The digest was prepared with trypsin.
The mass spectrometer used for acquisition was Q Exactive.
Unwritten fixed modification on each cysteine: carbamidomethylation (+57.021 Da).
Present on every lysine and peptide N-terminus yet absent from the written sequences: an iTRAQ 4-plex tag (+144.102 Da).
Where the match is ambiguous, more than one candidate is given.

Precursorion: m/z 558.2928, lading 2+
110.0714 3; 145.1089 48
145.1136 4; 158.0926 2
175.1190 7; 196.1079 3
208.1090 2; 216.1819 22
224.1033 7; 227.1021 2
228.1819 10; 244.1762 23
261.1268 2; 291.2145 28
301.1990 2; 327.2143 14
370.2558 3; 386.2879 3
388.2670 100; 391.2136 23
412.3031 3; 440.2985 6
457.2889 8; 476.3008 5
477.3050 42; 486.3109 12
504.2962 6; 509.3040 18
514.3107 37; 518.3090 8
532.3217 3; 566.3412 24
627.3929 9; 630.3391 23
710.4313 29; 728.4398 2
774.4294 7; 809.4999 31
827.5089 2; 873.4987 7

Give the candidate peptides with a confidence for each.
VM(ox)IGS(ph)PK (very strong)

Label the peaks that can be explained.
145.1089 tag ion, 216.1819 a1, 244.1762 b1, 261.1268 M(ox)I internal, 291.2145 y1, 327.2143 b2-CH4SO, 370.2558 y2-H2O, 388.2670 y2, 391.2136 b2, 440.2985 b3-CH4SO, 457.2889 y3-H3PO4, 476.3008 a3, 504.2962 b3, 509.3040 parent-H3PO4++, 514.3107 y4-H3PO4, 627.3929 y5-H3PO4, 630.3391 b5-H3PO4, 774.4294 y6-H3PO4

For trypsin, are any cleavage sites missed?
Missed sites: 0.

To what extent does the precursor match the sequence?
By calculation the m/z is 558.2923, which means an error of +0.8 ppm.

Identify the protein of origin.
Tensin-3 (Tns3, Q5SSZ5), residues 1432 to 1438.

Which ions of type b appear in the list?
b1, b2 and b3.